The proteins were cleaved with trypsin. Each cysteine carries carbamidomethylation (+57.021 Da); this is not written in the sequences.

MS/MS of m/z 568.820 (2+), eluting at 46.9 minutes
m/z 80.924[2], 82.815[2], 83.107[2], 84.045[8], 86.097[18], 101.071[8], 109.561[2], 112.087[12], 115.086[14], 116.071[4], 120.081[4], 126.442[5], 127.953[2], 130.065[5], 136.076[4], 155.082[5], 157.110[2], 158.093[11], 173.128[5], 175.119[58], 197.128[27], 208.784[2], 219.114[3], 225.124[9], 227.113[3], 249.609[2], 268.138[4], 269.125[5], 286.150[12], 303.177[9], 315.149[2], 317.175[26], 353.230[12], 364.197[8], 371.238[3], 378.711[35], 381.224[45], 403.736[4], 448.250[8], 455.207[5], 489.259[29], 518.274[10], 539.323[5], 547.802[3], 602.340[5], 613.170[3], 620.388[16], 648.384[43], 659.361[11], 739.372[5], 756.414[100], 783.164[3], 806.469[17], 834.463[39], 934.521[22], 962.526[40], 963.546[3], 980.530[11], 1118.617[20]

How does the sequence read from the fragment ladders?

Taking the precursor at m/z 568.820 with its charge of 2+, we get a neutral mass of 1135.625 Da.

y ladder, starting at 19.018 for water plus a proton, read from the C-terminus:
y1 175.119: +156.101 = R
y2 303.177: +128.058 = Q
y3 489.259: +186.082 = W
y4 602.340: +113.081 = L/I
y5 659.361: +57.021 = G
y6 756.414: +97.053 = P
The whole peptide (MH+) lies 380.22 above the last y ion, matching an unresolved gap

Reading from the N-terminal end, the b series starts at a proton (1.007):
b? 225.124: +224.117 = an unresolved gap
b? 381.224: +156.100 = R
b? 648.384: +267.160 = an unresolved gap
b? 834.463: +186.079 = W
b? 962.526: +128.063 = Q
Remaining mass between the last b ion and MH+ - H2O: 156.10 = R

Combined: [224.117 Da]RPGLWQR. These steps give only the mass of each gap. I and L are not distinguished.

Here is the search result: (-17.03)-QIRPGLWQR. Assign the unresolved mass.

(-17.03)-QI weighs 224.116, for the gap of 224.117.
Total: 1135.625 Da calculated, 1135.625 Da from the precursor.

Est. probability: 99%
Peak identities: {"175.119": "y1+", "303.177": "y2+", "489.259": "y3+", "602.340": "y4+", "659.361": "y5+", "756.414": "y6+", "378.711": "y6++", "225.124": "b2+", "381.224": "b3+", "648.384": "b6+", "834.463": "b7+", "962.526": "b8+", "157.110": "y1-H2O+", "158.093": "y1-NH3+", "286.150": "y2-NH3+", "448.250": "y7-NH3++", "364.197": "b3-NH3+", "518.274": "b5-NH3+", "84.045": "a1+", "197.128": "a2+", "353.230": "a3+", "620.388": "a6+", "806.469": "a7+", "934.521": "a8+", "155.082": "internal-PG", "86.097": "imm L/I", "101.071": "imm Q", "112.087": "imm R-NH3"}